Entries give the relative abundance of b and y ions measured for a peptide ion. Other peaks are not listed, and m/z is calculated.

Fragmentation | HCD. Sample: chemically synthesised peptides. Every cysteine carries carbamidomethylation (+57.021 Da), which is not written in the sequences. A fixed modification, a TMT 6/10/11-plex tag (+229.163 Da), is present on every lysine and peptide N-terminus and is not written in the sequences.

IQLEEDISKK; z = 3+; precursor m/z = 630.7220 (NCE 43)
343.2543(100) "b1+"
367.2704(6) "y2++"
376.2757(68) "y1+"
410.7865(16) "y3++"
467.3285(84) "y4++"
471.3128(91) "b2+"
524.8420(11) "y5++"
584.3969(27) "b3+"
589.3633(10) "y6++"
653.8846(11) "y7++"
710.4266(15) "y8++"
713.4395(28) "b4+"
733.5336(9) "y2+"
757.9451(4) "b9++"
774.4559(14) "y9++"
820.5657(19) "y3+"
842.4821(13) "b5+"
933.6497(8) "y4+"
957.5090(49) "b6+"
1048.6766(8) "y5+"
1070.5931(10) "b7+"
1157.6251(6) "b8+"
1177.7192(6) "y6+"
1306.7618(5) "y7+"
1419.8459(3) "y8+"

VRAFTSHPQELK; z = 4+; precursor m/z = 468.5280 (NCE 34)
243.1735(3) "b2++"
245.1835(4) "y2++"
329.2386(2) "b1+"
343.5328(4) "b7+++"
373.7341(4) "y4++"
376.2757(54) "y1+"
402.7501(4) "b5++"
418.5699(16) "b9+++"
422.2605(63) "y5++"
446.2661(25) "b6++"
461.5841(11) "b10+++"
489.3598(44) "y2+"
514.7956(100) "b7++"
584.8298(1) "y8++"
618.4024(51) "y3+"
627.3513(2) "b9++"
691.8726(2) "b10++"
746.4610(13) "y4+"
804.4929(1) "b5+"
843.5137(3) "y5+"
891.5250(12) "b6+"

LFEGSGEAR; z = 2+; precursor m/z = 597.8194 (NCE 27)
175.1190(20) "y1+"
246.1561(100) "y2+"
343.2543(23) "b1+"
490.3227(5) "b2+"
576.2736(17) "y6+"
619.3653(19) "b3+"
676.3867(4) "b4+"
705.3162(5) "y7+"
763.4188(6) "b5+"
820.4402(5) "b6+"
852.3846(19) "y8+"
949.4828(62) "b7+"
1020.5200(11) "b8+"

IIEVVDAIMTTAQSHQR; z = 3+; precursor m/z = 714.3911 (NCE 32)
175.1190(7) "y1+"
303.1775(10) "y2+"
328.1672(3) "y5++"
343.2543(4) "b1+"
363.6857(4) "y6++"
414.2096(11) "y7++"
440.2365(9) "y3+"
456.3383(6) "b2+"
464.7334(16) "y8++"
527.2685(22) "y4+"
530.2537(18) "y9++"
585.3809(29) "b3+"
586.7957(6) "y10++"
622.3142(3) "y11++"
655.3270(29) "y5+"
679.8277(2) "y12++"
684.4493(64) "b4+"
726.3641(35) "y6+"
783.5178(16) "b5+"
827.4119(46) "y7+"
898.5447(52) "b6+"
928.4595(80) "y8+"
969.5818(100) "b7+"
984.0271(2) "b16++"
1059.5000(71) "y9+"
1082.6659(35) "b8+"
1172.5841(10) "y10+"
1213.7064(7) "b9+"
1243.6212(3) "y11+"
1358.6481(5) "y12+"

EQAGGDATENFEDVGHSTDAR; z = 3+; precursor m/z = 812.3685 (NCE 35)
175.1190(41) "y1+"
181.0951(3) "y3++"
246.1561(100) "y2+"
343.6645(8) "y6++"
359.2128(25) "b1+"
361.1830(4) "y3+"
421.7094(5) "y8++"
462.2307(9) "y4+"
479.2229(4) "y9++"
487.2714(24) "b2+"
549.2627(27) "y5+"
558.3085(29) "b3+"
615.3300(15) "b4+"
672.3514(17) "b5+"
686.3217(14) "y6+"
743.3431(47) "y7+"
787.3784(86) "b6+"
842.4115(32) "y8+"
858.4155(45) "b7+"
957.4385(28) "y9+"
959.4631(29) "b8+"
1086.4811(21) "y10+"
1088.5057(24) "b9+"
1202.5487(28) "b10+"
1233.5494(13) "y11+"
1347.5924(9) "y12+"

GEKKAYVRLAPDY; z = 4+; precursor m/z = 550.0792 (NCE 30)
182.0812(70) "y1+"
297.1081(11) "y2+"
377.5882(16) "b4+++"
387.2497(11) "b3++"
394.1609(68) "y3+"
401.2672(8) "b5+++"
416.2343(8) "b2+"
455.6217(38) "b6+++"
465.1980(8) "y4+"
488.6445(27) "b7+++"
540.6782(41) "b8+++"
578.3729(11) "b9+++"
594.6941(19) "y11+++"
602.0519(32) "b10+++"
637.7083(5) "y12+++"
672.7452(100) "b12+++"
712.9086(8) "y10++"
996.5149(5) "y8+"
1067.5520(3) "y9+"

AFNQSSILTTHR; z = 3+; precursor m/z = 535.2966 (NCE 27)
175.1190(15) "y1+"
257.6403(4) "y4++"
301.2073(9) "b1+"
312.1779(8) "y2+"
314.1823(19) "y5++"
370.7243(10) "y6++"
413.2256(20) "y3+"
414.2403(14) "y7++"
448.2757(20) "b2+"
457.7563(10) "y8++"
514.2732(91) "y4+"
521.7856(11) "y9++"
562.3187(34) "b3+"
627.3573(100) "y5+"
690.3773(21) "b4+"
740.4413(29) "y6+"
777.4092(11) "b5+"
827.4734(36) "y7+"
864.4413(29) "b6+"
914.5054(15) "y8+"
977.5254(13) "b7+"

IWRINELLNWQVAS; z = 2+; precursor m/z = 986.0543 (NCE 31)
177.0870(1) "y2+"
343.2543(4) "b1+"
404.2140(2) "y4+"
529.3336(1) "b2+"
577.8478(3) "b7++"
634.3898(6) "b8++"
685.4347(1) "b3+"
691.4113(25) "b9++"
784.4510(23) "b10++"
848.4802(100) "b11++"
898.0145(48) "b12++"
912.5617(2) "b5+"
933.5330(23) "b13++"
1041.6042(3) "b6+"
1154.6884(3) "b7+"
1267.7725(5) "b8+"
1381.8153(6) "b9+"
1567.8947(2) "b10+"